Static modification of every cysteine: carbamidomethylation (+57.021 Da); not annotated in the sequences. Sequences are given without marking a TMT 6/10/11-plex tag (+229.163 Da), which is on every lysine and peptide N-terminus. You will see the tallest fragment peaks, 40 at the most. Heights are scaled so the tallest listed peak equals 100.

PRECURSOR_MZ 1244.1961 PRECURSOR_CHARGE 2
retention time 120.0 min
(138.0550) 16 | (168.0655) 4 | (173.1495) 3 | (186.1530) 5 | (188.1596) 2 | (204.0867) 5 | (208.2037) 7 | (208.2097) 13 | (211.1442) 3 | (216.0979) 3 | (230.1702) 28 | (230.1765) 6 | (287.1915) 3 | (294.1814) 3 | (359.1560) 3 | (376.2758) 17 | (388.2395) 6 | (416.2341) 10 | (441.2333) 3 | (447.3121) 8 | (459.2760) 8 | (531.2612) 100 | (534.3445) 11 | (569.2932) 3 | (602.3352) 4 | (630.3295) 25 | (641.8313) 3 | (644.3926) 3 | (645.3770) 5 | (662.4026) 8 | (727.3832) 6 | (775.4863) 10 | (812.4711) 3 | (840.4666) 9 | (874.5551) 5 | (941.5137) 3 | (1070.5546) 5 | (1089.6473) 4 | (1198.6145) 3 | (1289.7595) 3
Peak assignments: int(PL) (211.1442), int(SQ) (216.0979), whole tag (230.1702), b_1 (287.1915), int(TEQ) (359.1560), y_1 (376.2758), a_2 (388.2395), b_2 (416.2341), int(PLTE) (441.2333), y_2 (447.3121), b_3 (531.2612), y_3 (534.3445), int(PLTEQ) (569.2932), a_4 (602.3352), b_4 (630.3295), y_4-H2O (644.3926), y_4 (662.4026), b_5 (727.3832), y_5 (775.4863), a_6 (812.4711), b_6 (840.4666), y_6 (874.5551), b_7 (941.5137), b_8 (1070.5546), y_8 (1089.6473), b_9 (1198.6145), y_10 (1289.7595)
Proposed peptide: GEDVPLTEQTVSQVLQSAK
Estimated confidence: near certain
Modified residues: only the fixed ones; Molecular formula: C102[13C]8H185N25[15N]2O37; Precursor error: +5.7 ppm; Cleavages seen: 16 of 18; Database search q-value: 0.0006; Observed mass: 2486.378 Da

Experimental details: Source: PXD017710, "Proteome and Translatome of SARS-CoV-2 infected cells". The analysed material came from Homo sapiens. Recorded for this sample: run type: fraction series; material: cells; fraction: 4. Digestion: trypsin. Acquisition details: instrument Q Exactive HF, fragmentation HCD.